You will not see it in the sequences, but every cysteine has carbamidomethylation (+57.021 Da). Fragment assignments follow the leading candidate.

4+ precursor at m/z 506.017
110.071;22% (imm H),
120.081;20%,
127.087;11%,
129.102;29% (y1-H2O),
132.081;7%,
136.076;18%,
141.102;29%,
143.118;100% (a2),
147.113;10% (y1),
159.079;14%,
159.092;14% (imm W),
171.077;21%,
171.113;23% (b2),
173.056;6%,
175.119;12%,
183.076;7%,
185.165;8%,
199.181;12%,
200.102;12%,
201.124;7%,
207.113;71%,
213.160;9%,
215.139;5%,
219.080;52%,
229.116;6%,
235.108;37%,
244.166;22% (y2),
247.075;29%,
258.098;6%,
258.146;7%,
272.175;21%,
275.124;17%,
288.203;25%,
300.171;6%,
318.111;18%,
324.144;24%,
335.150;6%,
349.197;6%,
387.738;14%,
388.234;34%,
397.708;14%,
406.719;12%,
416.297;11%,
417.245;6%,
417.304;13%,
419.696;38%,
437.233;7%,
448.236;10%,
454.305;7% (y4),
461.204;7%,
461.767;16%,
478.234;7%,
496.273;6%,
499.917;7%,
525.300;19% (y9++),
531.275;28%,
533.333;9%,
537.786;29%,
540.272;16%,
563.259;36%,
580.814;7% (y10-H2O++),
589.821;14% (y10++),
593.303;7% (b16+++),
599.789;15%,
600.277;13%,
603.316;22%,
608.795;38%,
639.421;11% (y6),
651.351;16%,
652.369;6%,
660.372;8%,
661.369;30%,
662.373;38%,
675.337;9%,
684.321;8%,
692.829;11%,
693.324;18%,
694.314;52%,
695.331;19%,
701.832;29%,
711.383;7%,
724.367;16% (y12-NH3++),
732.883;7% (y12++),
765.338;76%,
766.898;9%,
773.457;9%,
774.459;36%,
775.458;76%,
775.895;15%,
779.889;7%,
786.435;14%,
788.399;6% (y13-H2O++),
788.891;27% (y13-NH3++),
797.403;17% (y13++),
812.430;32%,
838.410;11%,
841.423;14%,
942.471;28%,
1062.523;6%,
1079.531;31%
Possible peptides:
1. GITGVEDK[Carbamyl]ESWHGKPLPK, 70%
2. other, 30%
Neutral mass: 2020.039 Da

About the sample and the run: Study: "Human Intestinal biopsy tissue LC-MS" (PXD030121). The origin of the sample is Homo sapiens. The sample: material: colon biopsy tissue; clinical group: severe ulcerative colitis; treatment: none (no infliximab history). Cleaved with trypsin. Run on Orbitrap Exploris 480, fragmented with HCD.